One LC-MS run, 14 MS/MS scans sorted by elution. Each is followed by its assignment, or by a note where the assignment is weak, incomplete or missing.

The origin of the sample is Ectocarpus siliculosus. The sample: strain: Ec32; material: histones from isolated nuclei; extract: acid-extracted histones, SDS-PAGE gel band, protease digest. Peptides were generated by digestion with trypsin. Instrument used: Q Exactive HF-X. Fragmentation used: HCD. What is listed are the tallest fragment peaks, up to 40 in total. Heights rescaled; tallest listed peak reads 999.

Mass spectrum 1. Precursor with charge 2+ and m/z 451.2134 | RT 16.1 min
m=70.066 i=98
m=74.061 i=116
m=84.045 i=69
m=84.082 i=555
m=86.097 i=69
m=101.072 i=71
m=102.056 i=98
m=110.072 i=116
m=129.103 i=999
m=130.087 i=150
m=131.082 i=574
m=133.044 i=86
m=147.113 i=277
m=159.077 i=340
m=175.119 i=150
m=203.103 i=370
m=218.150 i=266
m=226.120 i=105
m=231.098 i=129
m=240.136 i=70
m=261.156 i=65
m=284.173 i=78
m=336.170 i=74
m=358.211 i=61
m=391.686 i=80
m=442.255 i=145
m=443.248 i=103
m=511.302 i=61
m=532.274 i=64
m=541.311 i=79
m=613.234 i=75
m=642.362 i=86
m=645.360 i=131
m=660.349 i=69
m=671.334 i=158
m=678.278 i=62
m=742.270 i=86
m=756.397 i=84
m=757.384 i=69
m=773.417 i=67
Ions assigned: 74.06 a1, 84.05 immonium E-H2O, 84.08 immonium K-NH3, 86.10 immonium L/I, 102.06 immonium E, 110.07 immonium H, 129.10 y1-H2O, 130.09 y1-NH3, 133.04 immonium C(cam), 147.11 y1, 203.10 a2, 231.10 b2, 284.17 y2, 336.17 y5++, 391.69 y6-H2O++, 511.30 y4, 671.33 y5
Hits:
* TEC[+57.0215]LNHK	secure, 99%
Chemical formula: C36H60N12O13S
Precursor error: -0.1 ppm
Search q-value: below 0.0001
Precursor neutral mass: 900.412 Da

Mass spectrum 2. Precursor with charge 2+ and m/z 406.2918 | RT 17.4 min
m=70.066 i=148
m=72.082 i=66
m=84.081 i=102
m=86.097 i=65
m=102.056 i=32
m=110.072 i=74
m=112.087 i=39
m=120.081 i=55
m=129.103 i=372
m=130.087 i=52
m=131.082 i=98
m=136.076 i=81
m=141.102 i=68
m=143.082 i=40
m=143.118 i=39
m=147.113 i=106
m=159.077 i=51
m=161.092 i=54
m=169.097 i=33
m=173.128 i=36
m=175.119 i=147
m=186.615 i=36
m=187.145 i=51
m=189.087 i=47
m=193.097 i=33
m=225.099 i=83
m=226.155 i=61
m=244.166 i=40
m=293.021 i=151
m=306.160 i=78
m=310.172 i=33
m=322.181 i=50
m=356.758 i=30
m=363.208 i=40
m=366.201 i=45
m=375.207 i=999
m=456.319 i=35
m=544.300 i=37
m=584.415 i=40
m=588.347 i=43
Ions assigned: 70.07 immonium P, 72.08 immonium V, 84.08 immonium K-NH3, 86.10 immonium L/I, 129.10 y1-H2O, 130.09 y1-NH3, 147.11 y1, 356.76 y6++, 456.32 y4, 584.42 y5
Hits:
* VKKPIVK	probable, 90%
Chemical formula: C39H74N10O8
Precursor error: -0.1 ppm
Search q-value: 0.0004
Precursor neutral mass: 810.569 Da

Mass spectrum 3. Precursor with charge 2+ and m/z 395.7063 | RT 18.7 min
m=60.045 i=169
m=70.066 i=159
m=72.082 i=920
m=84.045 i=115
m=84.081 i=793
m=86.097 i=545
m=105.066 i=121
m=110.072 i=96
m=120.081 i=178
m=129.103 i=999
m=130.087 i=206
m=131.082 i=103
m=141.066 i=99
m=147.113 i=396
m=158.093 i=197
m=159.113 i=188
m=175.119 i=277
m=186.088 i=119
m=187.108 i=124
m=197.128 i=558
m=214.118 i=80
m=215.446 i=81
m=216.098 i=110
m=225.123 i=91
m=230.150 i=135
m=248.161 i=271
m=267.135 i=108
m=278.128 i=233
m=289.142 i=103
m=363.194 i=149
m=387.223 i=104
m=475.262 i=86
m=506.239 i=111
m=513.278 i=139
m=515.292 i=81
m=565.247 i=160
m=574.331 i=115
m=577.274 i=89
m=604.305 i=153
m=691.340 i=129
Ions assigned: 60.05 immonium S, 72.08 immonium V, 84.05 immonium E-H2O, 158.09 y1-NH3, 159.11 a2, 175.12 y1, 187.11 b2, 604.31 y6, 691.34 y7
Hits:
* VSGSVEGR	uncertain, 60%
* VSETQAR	outside chance, 25%
Precursor neutral mass: 789.398 Da

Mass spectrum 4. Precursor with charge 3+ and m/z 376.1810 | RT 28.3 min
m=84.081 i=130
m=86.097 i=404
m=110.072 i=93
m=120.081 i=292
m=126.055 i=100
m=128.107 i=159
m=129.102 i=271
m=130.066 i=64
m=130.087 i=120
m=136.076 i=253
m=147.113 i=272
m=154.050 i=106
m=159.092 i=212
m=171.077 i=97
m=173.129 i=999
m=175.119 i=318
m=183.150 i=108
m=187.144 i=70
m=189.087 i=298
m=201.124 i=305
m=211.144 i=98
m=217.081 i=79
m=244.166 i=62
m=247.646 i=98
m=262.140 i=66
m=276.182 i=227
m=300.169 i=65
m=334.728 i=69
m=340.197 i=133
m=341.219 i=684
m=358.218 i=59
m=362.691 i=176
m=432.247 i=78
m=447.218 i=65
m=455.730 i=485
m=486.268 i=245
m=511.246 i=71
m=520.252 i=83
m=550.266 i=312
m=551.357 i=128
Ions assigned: 136.08 immonium Y, 159.09 immonium W, 175.12 y1, 189.09 a2, 217.08 b2, 247.65 y3++, 362.69 y5++, 447.22 y6-NH3++, 455.73 y6++, 511.25 y7-H2O++, 520.25 y7++, 550.27 int TEYR
Hits:
* SEWTEYRR	secure, 99%
Chemical formula: C49H71N15O16
Precursor error: +0.8 ppm
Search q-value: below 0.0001
Precursor neutral mass: 1125.521 Da

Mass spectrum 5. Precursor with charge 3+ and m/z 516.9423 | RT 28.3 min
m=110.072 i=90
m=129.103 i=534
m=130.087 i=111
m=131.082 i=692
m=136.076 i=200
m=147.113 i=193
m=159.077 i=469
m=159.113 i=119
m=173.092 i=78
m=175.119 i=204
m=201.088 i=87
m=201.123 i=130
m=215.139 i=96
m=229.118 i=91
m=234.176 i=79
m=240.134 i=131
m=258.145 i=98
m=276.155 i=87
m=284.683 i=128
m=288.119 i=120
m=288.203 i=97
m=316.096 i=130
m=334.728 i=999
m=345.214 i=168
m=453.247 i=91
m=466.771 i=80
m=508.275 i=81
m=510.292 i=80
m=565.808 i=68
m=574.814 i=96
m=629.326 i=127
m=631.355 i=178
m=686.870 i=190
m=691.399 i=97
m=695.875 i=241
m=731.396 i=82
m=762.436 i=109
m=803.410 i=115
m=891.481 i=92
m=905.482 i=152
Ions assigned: 129.10 y1-H2O, 130.09 y1-NH3, 131.08 a2, 147.11 y1, 159.08 b2, 173.09 int AE-CO, 201.09 int AE, 201.12 int SL, 258.15 y2-H2O, 276.16 y2, 288.12 b3, 510.29 y9++, 565.81 y10-H2O++, 574.81 y10++, 631.36 y11++, 686.87 y12-H2O++, 691.40 y6, 695.88 y12++, 731.40 y13++, 762.44 y7, 891.48 y8
Hits:
* SAELEKEASSLKEK	secure, 99%
Chemical formula: C65H113N17O26
Precursor error: +0.5 ppm
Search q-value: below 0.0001
Precursor neutral mass: 1547.805 Da

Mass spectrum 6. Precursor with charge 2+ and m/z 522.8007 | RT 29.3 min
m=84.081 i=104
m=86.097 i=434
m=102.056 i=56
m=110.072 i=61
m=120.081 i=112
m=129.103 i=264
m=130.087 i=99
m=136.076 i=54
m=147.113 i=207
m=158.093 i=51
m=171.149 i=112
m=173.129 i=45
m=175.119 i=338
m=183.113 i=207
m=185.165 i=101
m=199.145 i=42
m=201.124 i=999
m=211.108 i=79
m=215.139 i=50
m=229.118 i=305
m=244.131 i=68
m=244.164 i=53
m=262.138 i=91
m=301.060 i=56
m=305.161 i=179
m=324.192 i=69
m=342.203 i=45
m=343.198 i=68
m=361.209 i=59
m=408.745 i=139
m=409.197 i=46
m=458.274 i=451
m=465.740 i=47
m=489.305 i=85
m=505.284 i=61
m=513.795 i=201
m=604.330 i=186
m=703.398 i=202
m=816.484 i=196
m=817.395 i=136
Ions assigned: 84.08 immonium K-NH3, 86.10 immonium L/I, 102.06 a1, 129.10 y1-H2O, 130.09 y1-NH3, 147.11 y1, 201.12 a2, 211.11 b2-H2O, 229.12 b2, 244.13 y2-H2O, 262.14 y2, 324.19 b3-H2O, 342.20 b3, 343.20 y3-H2O, 361.21 y3, 408.75 y7++, 458.27 y8++, 489.31 y4, 513.80 p-H2O++, 604.33 y5, 703.40 y6, 816.48 y7
Hits:
* EVLVDKVDK	secure, 99%
Chemical formula: C46H81N11O16
Precursor error: +0.5 ppm
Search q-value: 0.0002
Precursor neutral mass: 1043.587 Da

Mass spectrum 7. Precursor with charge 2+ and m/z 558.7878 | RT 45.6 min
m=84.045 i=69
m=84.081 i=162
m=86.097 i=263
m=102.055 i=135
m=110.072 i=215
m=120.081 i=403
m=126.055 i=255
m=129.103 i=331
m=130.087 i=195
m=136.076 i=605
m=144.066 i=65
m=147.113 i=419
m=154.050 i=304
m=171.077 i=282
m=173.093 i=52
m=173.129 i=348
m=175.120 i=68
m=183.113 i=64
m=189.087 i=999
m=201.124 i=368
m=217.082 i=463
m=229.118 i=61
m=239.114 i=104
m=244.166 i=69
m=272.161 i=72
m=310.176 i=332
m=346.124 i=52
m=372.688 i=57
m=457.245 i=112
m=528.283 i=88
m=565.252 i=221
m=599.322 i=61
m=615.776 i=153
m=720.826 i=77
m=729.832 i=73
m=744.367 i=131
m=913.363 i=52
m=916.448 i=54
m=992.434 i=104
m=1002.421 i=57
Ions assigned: 84.05 immonium Q-NH3, 84.08 immonium K-NH3, 86.10 immonium L/I, 129.10 y1-H2O, 130.09 y1-NH3, 147.11 y1, 173.13 a2, 183.11 b2-H2O, 201.12 b2, 244.17 a3, 272.16 b3, 372.69 y6++, 744.37 y6, 916.45 y8
Hits:
* SLATPADWQK	probable, 90%
Chemical formula: C50H77N13O16
Precursor error: -0.1 ppm
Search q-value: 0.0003
Precursor neutral mass: 1115.561 Da

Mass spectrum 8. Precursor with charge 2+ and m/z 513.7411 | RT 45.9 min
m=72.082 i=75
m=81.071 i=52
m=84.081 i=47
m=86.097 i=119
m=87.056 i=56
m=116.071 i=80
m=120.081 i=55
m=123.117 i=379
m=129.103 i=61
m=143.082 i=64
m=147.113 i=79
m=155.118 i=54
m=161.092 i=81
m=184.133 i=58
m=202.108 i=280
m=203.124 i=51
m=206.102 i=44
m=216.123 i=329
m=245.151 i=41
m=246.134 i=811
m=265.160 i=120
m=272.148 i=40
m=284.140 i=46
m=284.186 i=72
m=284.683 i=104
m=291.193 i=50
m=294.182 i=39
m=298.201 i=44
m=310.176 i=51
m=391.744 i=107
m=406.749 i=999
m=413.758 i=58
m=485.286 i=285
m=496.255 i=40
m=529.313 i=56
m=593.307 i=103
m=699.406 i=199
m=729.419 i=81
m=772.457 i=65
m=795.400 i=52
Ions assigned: 84.08 immonium K-NH3, 87.06 immonium N, 129.10 y1-H2O, 147.11 y1, 161.09 a2, 310.18 y2, 496.26 y3, 593.31 y4
Hits:
* STNMPWYK	probable, 90%
Chemical formula: C47H67N11O13S
Precursor error: +3.5 ppm
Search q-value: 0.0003
Precursor neutral mass: 1025.468 Da

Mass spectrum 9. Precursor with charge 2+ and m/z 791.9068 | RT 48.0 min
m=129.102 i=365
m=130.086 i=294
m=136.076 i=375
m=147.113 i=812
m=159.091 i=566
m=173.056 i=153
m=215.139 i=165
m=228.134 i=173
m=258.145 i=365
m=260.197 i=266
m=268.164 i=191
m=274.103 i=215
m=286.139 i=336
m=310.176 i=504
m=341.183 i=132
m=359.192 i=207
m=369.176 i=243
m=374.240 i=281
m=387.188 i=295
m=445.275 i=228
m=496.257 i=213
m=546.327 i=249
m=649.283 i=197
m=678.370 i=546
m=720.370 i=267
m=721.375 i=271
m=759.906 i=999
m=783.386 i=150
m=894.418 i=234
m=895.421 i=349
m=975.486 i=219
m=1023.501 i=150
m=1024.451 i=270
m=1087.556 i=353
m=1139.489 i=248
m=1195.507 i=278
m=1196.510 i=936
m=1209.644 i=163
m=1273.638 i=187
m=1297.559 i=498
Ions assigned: 129.10 y1-H2O, 130.09 y1-NH3, 136.08 immonium Y, 147.11 y1, 159.09 immonium W, 228.13 int AGV, 258.15 int SGL, 310.18 y2, 496.26 y3, 759.91 p-CH4SO++, 783.39 p-NH3++, 1087.56 b11, 1209.64 b12-CH4SO, 1273.64 b12
Hits:
* RVAM[+15.9949]EAGVSGLWYK	uncertain, 60%
Precursor neutral mass: 1581.799 Da

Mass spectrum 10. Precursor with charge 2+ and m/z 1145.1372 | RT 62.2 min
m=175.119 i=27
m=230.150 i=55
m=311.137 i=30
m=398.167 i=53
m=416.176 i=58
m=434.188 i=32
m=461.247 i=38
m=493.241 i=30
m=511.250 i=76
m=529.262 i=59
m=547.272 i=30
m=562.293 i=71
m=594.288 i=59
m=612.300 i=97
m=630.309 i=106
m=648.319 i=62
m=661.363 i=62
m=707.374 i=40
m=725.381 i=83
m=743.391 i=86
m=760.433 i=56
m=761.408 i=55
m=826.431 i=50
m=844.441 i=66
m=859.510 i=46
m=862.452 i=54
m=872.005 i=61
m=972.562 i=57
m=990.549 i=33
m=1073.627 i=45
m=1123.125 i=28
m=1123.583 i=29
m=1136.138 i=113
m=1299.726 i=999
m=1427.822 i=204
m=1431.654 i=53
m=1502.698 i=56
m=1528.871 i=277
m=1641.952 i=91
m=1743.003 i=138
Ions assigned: 175.12 y1, 230.15 int TK, 416.18 b5-H2O, 434.19 b5, 461.25 y5, 529.26 b6-H2O, 547.27 b6, 562.29 y6, 630.31 b7-H2O, 648.32 b7, 661.36 y7, 707.37 b14-NH3++, 743.39 b8-H2O, 760.43 y8, 761.41 b8, 844.44 b9-H2O, 862.45 b9, 872.01 y17++, 990.55 b10, 1073.63 y11, 1136.14 p-H2O++, 1299.73 y13, 1427.82 y14, 1528.87 y15, 1641.95 y16, 1743.00 y17
Hits:
* ASTSSITLTKPETIVVVTGATGR	secure, 99%
Chemical formula: C98H173N27O35
Precursor error: +0.5 ppm
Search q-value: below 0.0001
Precursor neutral mass: 2288.260 Da

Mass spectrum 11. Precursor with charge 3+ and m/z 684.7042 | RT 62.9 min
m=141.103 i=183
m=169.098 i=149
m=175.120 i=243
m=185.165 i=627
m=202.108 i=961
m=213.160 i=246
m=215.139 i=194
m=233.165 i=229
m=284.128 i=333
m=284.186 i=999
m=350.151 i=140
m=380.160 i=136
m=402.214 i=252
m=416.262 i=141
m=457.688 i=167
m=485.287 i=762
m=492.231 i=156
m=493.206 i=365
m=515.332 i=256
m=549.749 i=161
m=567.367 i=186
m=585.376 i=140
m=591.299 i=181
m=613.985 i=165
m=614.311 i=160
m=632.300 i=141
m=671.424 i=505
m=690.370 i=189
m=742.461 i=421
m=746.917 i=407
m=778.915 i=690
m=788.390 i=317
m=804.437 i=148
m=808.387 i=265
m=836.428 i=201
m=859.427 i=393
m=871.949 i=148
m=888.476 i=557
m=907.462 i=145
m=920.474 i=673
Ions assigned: 175.12 y1, 185.17 a2, 213.16 b2, 416.26 y3, 515.33 y4, 613.99 y17+++, 671.42 y6, 742.46 y7, 746.92 y14-CH4SO++, 778.92 y14++, 836.43 y15++, 871.95 y16++, 888.48 y17-CH4SO++, 920.47 y17++
Hits:
* IVPADPDRM[+15.9949]DALAGVVLQR	secure, 99%
Chemical formula: C88H150N26O28S
Precursor error: +3.6 ppm
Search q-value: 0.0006
Precursor neutral mass: 2051.091 Da

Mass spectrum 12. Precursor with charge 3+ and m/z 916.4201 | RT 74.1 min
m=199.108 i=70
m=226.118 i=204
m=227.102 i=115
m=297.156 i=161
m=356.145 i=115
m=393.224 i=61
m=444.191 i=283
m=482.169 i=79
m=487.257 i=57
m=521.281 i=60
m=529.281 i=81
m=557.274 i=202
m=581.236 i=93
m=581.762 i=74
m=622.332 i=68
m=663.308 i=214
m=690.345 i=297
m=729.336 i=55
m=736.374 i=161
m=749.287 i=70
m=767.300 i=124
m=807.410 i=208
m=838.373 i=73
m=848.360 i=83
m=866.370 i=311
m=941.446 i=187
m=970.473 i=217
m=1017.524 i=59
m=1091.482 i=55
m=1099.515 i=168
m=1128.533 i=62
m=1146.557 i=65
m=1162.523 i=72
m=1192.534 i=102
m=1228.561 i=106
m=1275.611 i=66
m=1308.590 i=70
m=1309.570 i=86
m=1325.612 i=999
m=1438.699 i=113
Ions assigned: 199.11 int PE-CO, 226.12 int PQ, 227.10 int PE, 297.16 int PQA, 356.15 int PEE, 393.22 y3, 444.19 int PQAM[+15.9949], 482.17 b4, 521.28 y4, 557.27 int PQAM[+15.9949]L, 581.24 b5, 622.33 y5, 663.31 y11++, 736.37 y6, 749.29 b7-H2O, 767.30 b7, 807.41 y7, 838.37 a8, 848.36 b8-H2O, 866.37 b8, 941.45 y16++, 970.47 y8, 1091.48 b10, 1099.52 y9, 1162.52 b11, 1228.56 y10, 1308.59 y11-NH3, 1309.57 b12, 1325.61 y11, 1438.70 y12
Hits:
* TGYC[+57.0215]VGEVPQAM[+15.9949]LPEEYANTQFAR	secure, 99%
Chemical formula: C119H179N31O40S2
Precursor error: +0.6 ppm
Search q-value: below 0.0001
Precursor neutral mass: 2746.238 Da

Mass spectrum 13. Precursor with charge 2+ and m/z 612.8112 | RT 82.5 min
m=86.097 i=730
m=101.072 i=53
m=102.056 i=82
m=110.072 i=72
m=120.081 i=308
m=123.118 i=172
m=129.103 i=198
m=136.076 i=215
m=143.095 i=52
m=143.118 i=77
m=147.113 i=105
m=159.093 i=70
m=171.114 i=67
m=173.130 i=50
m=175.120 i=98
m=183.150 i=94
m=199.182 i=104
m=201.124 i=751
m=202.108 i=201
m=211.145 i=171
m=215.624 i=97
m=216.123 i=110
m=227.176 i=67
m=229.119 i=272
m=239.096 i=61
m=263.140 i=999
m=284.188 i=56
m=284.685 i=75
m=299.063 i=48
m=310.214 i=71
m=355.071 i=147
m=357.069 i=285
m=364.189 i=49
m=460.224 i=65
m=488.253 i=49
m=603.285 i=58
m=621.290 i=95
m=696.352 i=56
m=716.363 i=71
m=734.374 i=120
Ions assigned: 86.10 immonium L/I, 102.06 immonium E, 120.08 immonium F, 199.18 int II-CO, 201.12 a2, 227.18 int II, 229.12 b2, 263.14 y2, 364.19 y3, 696.35 b6-H2O
Hits:
* DIIDKEFTPF	probable, 90%
Chemical formula: C58H85N11O18
Precursor error: +0.4 ppm
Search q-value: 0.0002
Precursor neutral mass: 1223.608 Da

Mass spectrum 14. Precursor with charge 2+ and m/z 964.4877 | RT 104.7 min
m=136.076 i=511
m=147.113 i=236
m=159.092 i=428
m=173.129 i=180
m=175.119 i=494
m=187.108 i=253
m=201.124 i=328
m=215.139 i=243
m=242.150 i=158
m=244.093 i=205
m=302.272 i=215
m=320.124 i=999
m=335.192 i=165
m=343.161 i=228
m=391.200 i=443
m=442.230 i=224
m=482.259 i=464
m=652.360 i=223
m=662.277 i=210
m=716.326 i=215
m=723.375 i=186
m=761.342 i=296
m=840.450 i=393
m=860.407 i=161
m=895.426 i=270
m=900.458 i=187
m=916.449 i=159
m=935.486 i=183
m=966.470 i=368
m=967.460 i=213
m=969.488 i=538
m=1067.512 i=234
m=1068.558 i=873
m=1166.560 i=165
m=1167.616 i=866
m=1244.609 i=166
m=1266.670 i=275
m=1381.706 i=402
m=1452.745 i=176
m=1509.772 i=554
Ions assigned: 147.11 y1, 244.09 int GAD, 320.12 b3, 335.19 y3, 343.16 int DVGA, 482.26 y4, 652.36 y6, 662.28 b7, 761.34 b8, 840.45 y8, 860.41 b9, 969.49 y9, 1068.56 y10, 1167.62 y11, 1266.67 y12, 1381.71 y13, 1452.75 y14, 1509.77 y15
Hits:
* FGDVGADVVVESTGIFTSK	secure, 99%
Chemical formula: C86H134N20O30
Precursor error: +1.7 ppm
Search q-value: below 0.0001
Precursor neutral mass: 1926.961 Da